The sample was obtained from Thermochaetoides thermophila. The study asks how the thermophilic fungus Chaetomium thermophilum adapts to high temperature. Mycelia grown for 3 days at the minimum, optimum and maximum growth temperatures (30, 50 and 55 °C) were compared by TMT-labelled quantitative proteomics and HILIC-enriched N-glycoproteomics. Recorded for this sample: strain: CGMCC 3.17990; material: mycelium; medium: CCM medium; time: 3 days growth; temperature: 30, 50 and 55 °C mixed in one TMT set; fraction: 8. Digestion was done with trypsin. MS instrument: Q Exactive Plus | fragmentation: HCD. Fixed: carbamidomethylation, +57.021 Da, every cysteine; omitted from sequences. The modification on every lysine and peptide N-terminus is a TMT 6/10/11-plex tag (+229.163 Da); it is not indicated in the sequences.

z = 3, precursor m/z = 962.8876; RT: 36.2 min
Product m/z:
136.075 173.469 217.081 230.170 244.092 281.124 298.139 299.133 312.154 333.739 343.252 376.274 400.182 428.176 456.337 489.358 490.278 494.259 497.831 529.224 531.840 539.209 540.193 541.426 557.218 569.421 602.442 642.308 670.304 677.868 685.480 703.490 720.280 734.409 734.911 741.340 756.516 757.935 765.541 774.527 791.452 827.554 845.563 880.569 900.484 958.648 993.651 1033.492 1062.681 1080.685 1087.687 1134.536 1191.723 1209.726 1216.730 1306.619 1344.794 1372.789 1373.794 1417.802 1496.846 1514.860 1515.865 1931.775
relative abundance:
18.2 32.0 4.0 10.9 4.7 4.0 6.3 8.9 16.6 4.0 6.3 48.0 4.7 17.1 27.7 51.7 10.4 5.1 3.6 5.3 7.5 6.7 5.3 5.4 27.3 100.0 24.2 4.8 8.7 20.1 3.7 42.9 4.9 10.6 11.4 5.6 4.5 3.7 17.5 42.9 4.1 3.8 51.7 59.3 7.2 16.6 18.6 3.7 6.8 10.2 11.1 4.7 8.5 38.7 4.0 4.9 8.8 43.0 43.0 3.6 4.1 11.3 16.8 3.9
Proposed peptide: LLIPVDLSEYPSNEEIAATLLK
Reliability: 0.99
Also possible: nothing close
Modifications: only the fixed ones | Theoretical neutral mass: 2885.6407 Da | Matched intensity: 83% | Backbone bonds with an ion: 19 of 21 | Residues the ladder does not order: P4-V5, S12-N13
Explained peaks:
b3+ 569.42
b6+ 880.57
y2+ 489.36
y6+ 845.56
y1+ 376.27
b10+ 1372.79
b10+ 13C 1373.79
y4+ 703.49
y5+ 774.53
b9+ 1209.73
b2+ 456.34
int PSNEE 557.22
y3+ 602.44
b7+ 993.65
imm Y 136.08
b5+ 765.54
int PSNE 428.18
y12+ 13C 1515.87
int PVD 312.15
y7+ 958.65
y12+ 1514.86
y8+ 1087.69
tag ion 230.17
b8+ 1080.69
int PSN 299.13
a10+ 1344.79
int PSNEEI 670.30
b9-H2O+ 1191.72
b8-H2O+ 1062.68
b1+ 343.25
a3+ 541.43
int NE 244.09
y5-H2O+ 756.52
y12-H2O+ 1496.85
int SE 217.08
int PSN-H2O 281.12
y9+ 1216.73
y6-H2O+ 827.55
y12++ 757.94
y4-H2O+ 685.48
y11+ 1417.80